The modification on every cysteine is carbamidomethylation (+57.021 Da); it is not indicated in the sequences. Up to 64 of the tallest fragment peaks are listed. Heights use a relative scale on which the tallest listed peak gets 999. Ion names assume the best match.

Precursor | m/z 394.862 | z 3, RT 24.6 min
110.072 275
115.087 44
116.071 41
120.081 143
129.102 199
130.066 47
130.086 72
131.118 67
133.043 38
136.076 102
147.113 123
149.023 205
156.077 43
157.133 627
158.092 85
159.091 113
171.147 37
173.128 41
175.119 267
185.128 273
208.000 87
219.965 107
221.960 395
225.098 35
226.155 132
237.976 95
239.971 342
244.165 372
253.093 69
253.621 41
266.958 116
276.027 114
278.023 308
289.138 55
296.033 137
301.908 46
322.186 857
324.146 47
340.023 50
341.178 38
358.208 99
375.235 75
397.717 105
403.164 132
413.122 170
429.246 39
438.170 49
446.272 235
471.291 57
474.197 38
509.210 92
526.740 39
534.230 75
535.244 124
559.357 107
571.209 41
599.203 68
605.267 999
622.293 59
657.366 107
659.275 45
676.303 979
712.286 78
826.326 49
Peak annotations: 147.113 y1 +K, 244.165 y2 +P, 358.208 y3 +N, 471.291 y4 +L, 657.366 y5 +W, 397.717 y6 2+ +H, 535.244 y8 2+ +CD, 712.286 b5, 129.102 y1-H2O, 130.086 y1-NH3, 226.155 y2-H2O, 341.178 y3-NH3, 110.072 imm H, 133.043 imm C(cam), 159.091 imm W
Match: LCDHWLNPK
P(correct): 99%
Modifications: only the fixed ones | Formula: C53H79N15O14S | Monoisotopic mass: 1181.5652 Da | Cleavages seen: 7 of 8 | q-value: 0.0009 | Precursor neutral mass: 1181.564 Da

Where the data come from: enzyme=trypsin. For these measurements the instrument was Q Exactive and fragmentation was done by HCD.